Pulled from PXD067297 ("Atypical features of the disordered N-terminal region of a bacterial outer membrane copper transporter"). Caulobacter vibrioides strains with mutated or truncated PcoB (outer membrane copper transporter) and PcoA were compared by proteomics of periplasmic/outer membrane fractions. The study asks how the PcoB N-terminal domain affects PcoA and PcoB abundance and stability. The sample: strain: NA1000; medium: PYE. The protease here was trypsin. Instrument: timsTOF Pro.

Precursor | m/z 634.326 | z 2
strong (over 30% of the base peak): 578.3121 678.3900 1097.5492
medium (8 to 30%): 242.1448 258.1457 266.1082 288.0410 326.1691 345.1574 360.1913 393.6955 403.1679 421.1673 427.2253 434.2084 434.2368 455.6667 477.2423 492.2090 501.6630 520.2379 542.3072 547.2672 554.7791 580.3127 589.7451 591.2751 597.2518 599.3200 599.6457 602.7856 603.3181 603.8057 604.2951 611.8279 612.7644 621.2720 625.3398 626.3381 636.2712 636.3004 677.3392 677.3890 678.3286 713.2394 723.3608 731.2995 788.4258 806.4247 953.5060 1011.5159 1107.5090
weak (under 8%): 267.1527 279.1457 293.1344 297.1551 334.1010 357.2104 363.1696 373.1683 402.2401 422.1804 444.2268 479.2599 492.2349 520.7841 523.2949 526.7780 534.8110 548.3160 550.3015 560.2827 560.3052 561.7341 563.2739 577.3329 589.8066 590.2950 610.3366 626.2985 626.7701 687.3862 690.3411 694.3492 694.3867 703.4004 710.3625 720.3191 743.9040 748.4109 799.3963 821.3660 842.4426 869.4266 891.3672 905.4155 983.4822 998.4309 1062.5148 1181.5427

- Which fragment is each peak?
  1097.5492	y11
578.3121	y6
677.3890	y7
806.4247	y8
477.2423	y9++
788.4258	y8-H2O
953.5060	y9
360.1913	y4-H2O
258.1457	b3
591.2751	b6
589.8066	y12-H2O++
297.1551	b4-H2O
590.2950	y12-NH3++
560.3052	y6-H2O
444.2268	b5-H2O
690.3411	b7

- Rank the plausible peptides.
  AVSGFEVSLSSGK
P(correct): 0.99

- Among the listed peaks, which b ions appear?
  b3, b6 and b7.